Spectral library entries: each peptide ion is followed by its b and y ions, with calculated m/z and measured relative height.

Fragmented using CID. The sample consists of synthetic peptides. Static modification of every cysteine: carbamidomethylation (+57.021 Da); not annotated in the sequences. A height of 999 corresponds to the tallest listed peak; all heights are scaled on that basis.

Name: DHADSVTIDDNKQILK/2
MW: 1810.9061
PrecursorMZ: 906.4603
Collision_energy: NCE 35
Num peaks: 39
253.093 7 b2
260.197 17 y2
324.130 72 b3
373.281 54 y3
420.198 9 b8^2
439.157 204 b4
487.269 19 y8^2
501.340 118 y4
526.189 84 b5
535.225 11 b10^2
592.247 35 b11^2
594.335 66 y10^2
625.258 211 b6
629.434 57 y5
687.385 57 y12^2
720.323 131 b13^2
726.305 143 b7
743.477 369 y6
744.899 89 y13^2
776.866 383 b14^2
780.417 333 y14^2
833.408 388 b15^2
839.389 320 b8
848.947 999 y15^2
858.504 386 y7
954.416 238 b9
973.531 521 y8
1069.443 226 b10
1086.615 235 y9
1183.486 36 b11
1187.663 785 y10
1286.731 131 y11
1311.581 111 b12
1373.763 360 y12
1439.640 30 b13
1488.790 145 y13
1552.724 144 b14
1559.828 200 y14
1665.808 33 b15

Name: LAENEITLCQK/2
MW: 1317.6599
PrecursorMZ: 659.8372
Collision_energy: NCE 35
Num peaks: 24
185.128 1 b2
275.171 54 y2
314.171 55 b3
325.171 3 y5^2
381.713 4 y6^2
428.214 60 b4
435.202 684 y3
446.234 3 y7^2
503.255 21 y8^2
548.286 412 y4
557.257 238 b5
567.777 229 y9^2
603.295 89 y10^2
649.334 999 y5
670.341 97 b6
762.418 628 y6
771.388 113 b7
884.472 206 b8
891.460 180 y7
1005.503 282 y8
1044.503 46 b9
1134.546 145 y9
1172.562 69 b10
1205.583 29 y10

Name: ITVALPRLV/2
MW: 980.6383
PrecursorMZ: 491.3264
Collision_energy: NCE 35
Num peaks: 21
215.139 197 b2
231.170 11 y2
242.666 1 y4^2
299.208 17 y5^2
314.207 32 b3
334.726 1 y6^2
376.245 9 b7^2
384.261 193 y7^2
385.245 328 b4
387.271 17 y3
432.787 89 b8^2
434.784 30 y8^2
484.324 999 y4
498.329 170 b5
595.381 7 b6
597.408 386 y5
668.445 495 y6
751.482 15 b7
767.514 552 y7
864.567 16 b8
868.561 38 y8

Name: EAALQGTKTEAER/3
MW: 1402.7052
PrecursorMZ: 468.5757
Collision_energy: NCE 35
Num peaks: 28
175.119 13 y1
188.103 3 y3^2
201.087 7 b2
252.624 10 y4^2
272.124 4 b3
303.148 32 y5^2
304.162 31 y2
367.196 249 y6^2
375.199 255 y3
385.208 8 b4
400.219 1 b8^2
417.719 27 y7^2
446.230 999 y8^2
504.241 74 y4
510.259 333 y9^2
513.267 2 b5
515.264 9 b10^2
550.783 2 b11^2
566.801 71 y10^2
570.288 2 b6
602.320 93 y11^2
605.289 91 y5
637.839 7 y12^2
671.336 7 b7
733.384 1 y6
799.431 1 b8
891.453 1 y8
900.479 1 b9

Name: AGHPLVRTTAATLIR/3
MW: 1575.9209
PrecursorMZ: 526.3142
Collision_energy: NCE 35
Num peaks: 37
175.119 9 y1
201.147 1 y3^2
266.125 141 b3
287.190 1 y5^2
288.169 11 b6^2
288.203 11 y2
322.708 3 y6^2
363.178 4 b4
366.219 10 b7^2
373.232 1 y7^2
401.287 5 y3
467.267 22 b9^2
476.262 10 b5
501.806 17 y9^2
502.335 56 y4
502.785 56 b10^2
538.304 10 b11^2
551.341 19 y10^2
573.372 18 y5
575.330 9 b6
588.828 11 b12^2
607.883 47 y11^2
644.409 20 y6
645.370 16 b13^2
656.409 999 y12^2
701.912 11 b14^2
724.938 24 y13^2
731.431 3 b7
745.457 6 y7
753.449 5 y14^2
832.479 1 b8
846.504 9 y8
933.526 1 b9
1004.564 1 b10
1075.601 1 b11
1176.648 1 b12
1289.732 1 b13

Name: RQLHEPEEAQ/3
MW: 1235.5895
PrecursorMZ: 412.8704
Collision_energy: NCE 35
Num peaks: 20
143.087 1 b2^2
147.076 78 y1
199.629 1 b3^2
218.114 19 y2
268.159 1 b4^2
285.167 1 b2
332.680 5 b5^2
347.156 4 y3
381.206 2 b6^2
398.251 2 b3
476.199 1 y4
476.722 1 y8^2
510.249 168 b8^2
535.310 4 b4
545.767 999 b9^2
573.251 2 y5
664.353 9 b5
702.294 1 y6
761.405 1 b6
890.448 1 b7

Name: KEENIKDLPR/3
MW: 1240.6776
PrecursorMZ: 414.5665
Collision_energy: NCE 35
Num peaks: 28
175.119 33 y1
193.132 1 y3^2
194.097 1 b3^2
250.645 8 y4^2
251.119 8 b4^2
258.145 11 b2
272.172 140 y2
314.692 141 y5^2
371.235 83 y6^2
371.708 83 b6^2
385.256 360 y3
387.187 21 b3
428.256 110 y7^2
429.222 98 b7^2
485.764 59 b8^2
492.777 335 y8^2
500.283 983 y4
501.230 263 b4
534.290 17 b9^2
557.299 999 y9^2
614.314 136 b5
628.378 132 y5
741.462 10 y6
742.409 14 b6
855.505 6 y7
857.436 1 b7
970.520 1 b8
984.547 1 y8

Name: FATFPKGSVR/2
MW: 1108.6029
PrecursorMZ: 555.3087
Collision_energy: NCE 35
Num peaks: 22
175.119 101 y1
219.113 45 b2
273.672 21 y5^2
274.187 21 y2
320.160 84 b3
322.198 106 y6^2
361.219 10 y3
375.203 10 b7^2
395.732 137 y7^2
418.241 82 y4
446.256 221 y8^2
467.229 27 b4
468.253 17 b9^2
481.775 103 y9^2
546.336 999 y5
643.389 525 y6
692.377 9 b6
790.457 99 y7
836.430 3 b8
891.505 87 y8
935.499 46 b9
962.542 3 y9

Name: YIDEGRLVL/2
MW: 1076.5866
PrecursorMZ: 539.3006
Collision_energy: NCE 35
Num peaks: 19
231.170 28 y2
277.155 232 b2
279.192 4 y5^2
344.254 7 y3
367.677 5 b6^2
392.182 108 b3
401.227 10 y7^2
424.219 86 b7^2
473.753 710 b8^2
500.355 13 y4
521.224 59 b4
557.377 145 y5
578.246 3 b5
686.420 121 y6
734.347 54 b6
801.446 999 y7
847.431 153 b7
914.531 19 y8
946.499 211 b8

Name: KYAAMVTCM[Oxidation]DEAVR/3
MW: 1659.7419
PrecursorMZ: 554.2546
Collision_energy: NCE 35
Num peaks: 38
173.116 21 y3^2
175.119 127 y1
274.187 112 y2
283.144 13 b5^2
292.166 39 b2
295.151 14 y5^2
345.224 156 y3
363.203 65 b3
368.668 90 y6^2
383.202 92 b7^2
434.240 112 b4
448.684 999 y7^2
463.217 124 b8^2
474.267 202 y4
499.208 957 y8^2
536.735 242 b9^2
548.742 573 y9^2
565.280 343 b5
589.294 273 y5
594.248 108 b10^2
614.262 159 y10^2
649.781 111 y11^2
658.770 84 b11^2
664.349 510 b6
685.299 112 y12^2
694.288 181 b12^2
736.329 290 y6
743.822 322 b13^2
765.396 207 b7
766.831 187 y13^2
896.360 219 y7
925.427 59 b8
997.408 61 y8
1072.462 3 b9
1096.476 10 y9
1227.517 1 y10
1369.591 1 y12
1387.569 5 b12

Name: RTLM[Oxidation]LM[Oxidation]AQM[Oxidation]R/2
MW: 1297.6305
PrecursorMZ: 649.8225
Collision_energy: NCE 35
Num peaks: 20
258.156 42 b2
322.154 65 y2
371.240 97 b3
389.701 63 b6^2
391.188 22 y6^2
425.220 25 b7^2
450.213 95 y3
489.249 117 b8^2
518.276 201 b4
521.248 50 y8^2
521.250 50 y4
631.360 999 b5
668.285 70 y5
778.395 216 b6
781.370 57 y6
849.432 135 b7
928.405 54 y7
977.491 358 b8
1124.526 311 b9
1142.537 278 y9

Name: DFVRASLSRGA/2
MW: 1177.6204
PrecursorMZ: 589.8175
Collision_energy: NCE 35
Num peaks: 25
252.150 1 y5^2
263.103 37 b2
295.158 2 b5^2
303.178 7 y3
331.185 3 y7^2
362.171 8 b3
390.210 18 y4
395.216 1 b7^2
409.236 16 y8^2
438.732 1 b8^2
458.770 51 y9^2
503.294 46 y5
516.783 138 b9^2
518.272 45 b4
532.304 999 y10^2
545.294 77 b10^2
590.326 1 y6
661.363 117 y7
676.341 20 b6
789.425 41 b7
817.464 5 y8
876.457 31 b8
916.532 2 y9
1032.558 1 b9
1089.580 2 b10

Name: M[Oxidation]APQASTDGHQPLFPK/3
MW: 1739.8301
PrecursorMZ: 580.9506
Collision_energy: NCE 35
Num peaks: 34
219.080 58 b2
244.166 10 y2
301.189 1 y5^2
316.133 1 b3
365.218 1 y6^2
391.234 4 y3
444.191 2 b4
462.259 31 y8^2
504.318 2 y4
506.711 7 b10^2
515.228 13 b5
519.772 1 y9^2
570.296 16 y10^2
601.371 13 y5
602.260 6 b6
613.812 35 y11^2
619.267 1 b12^2
649.330 35 y12^2
675.809 3 b13^2
703.308 1 b7
713.360 17 y13^2
729.429 6 y6
749.343 14 b14^2
761.886 999 y14^2
797.405 29 y15^2
797.870 29 b15^2
818.335 7 b8
866.488 1 y7
875.356 3 b9
923.510 6 y8
1038.537 1 y9
1226.616 1 y11
1297.654 1 y12
1350.611 1 b13

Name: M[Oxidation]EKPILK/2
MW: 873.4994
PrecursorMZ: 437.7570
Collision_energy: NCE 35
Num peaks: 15
147.113 319 y1
235.670 87 y4^2
260.197 258 y2
277.085 113 b2
299.718 26 y5^2
308.162 17 b5^2
364.239 63 y6^2
364.704 63 b6^2
373.281 115 y3
470.334 609 y4
502.233 30 b4
598.429 415 y5
615.317 410 b5
727.471 102 y6
728.401 999 b6